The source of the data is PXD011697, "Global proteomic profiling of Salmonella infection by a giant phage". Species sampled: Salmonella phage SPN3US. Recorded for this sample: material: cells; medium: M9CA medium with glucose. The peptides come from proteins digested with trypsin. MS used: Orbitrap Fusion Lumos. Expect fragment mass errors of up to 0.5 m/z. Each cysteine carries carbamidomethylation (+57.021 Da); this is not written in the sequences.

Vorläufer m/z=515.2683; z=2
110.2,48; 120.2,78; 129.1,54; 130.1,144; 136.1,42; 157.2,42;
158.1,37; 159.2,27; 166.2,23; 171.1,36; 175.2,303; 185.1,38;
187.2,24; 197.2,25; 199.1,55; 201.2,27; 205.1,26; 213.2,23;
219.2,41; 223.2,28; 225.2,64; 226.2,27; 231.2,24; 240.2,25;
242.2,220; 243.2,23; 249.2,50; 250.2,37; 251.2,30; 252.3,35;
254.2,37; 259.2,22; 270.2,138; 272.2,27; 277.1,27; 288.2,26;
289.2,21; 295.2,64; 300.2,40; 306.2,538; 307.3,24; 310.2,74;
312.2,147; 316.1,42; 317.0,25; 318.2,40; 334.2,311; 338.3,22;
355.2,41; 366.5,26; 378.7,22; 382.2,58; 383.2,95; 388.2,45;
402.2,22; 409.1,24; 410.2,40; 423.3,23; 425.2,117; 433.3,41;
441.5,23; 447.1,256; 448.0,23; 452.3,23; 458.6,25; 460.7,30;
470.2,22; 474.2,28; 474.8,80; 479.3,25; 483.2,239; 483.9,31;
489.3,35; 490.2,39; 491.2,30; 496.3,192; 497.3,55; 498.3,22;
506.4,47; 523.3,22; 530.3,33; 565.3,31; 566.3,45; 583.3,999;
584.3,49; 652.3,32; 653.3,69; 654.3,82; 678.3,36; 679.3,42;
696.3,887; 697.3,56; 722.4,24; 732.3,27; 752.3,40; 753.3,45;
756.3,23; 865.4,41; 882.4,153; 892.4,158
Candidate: M[Oxidation]WLSAIHR, 99%
Modified residues: oxidation on M1 | Error: -0.5 ppm | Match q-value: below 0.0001 | Order not shown by the fragments: none
Fragment matches: 110.2 (imm(H)) | 175.2 (y1) | 306.2 (a2) | 312.2 (y2) | 316.1 (b2-H2O) | 334.2 (b2) | 425.2 (y3) | 447.1 (b3) | 448.0 (b3 M+1) | 496.3 (y4) | 497.3 (y4 M+1) | 565.3 (y5-H2O) | 583.3 (y5) | 584.3 (y5 M+1) | 696.3 (y6) | 697.3 (y6 M+1) | 882.4 (y7)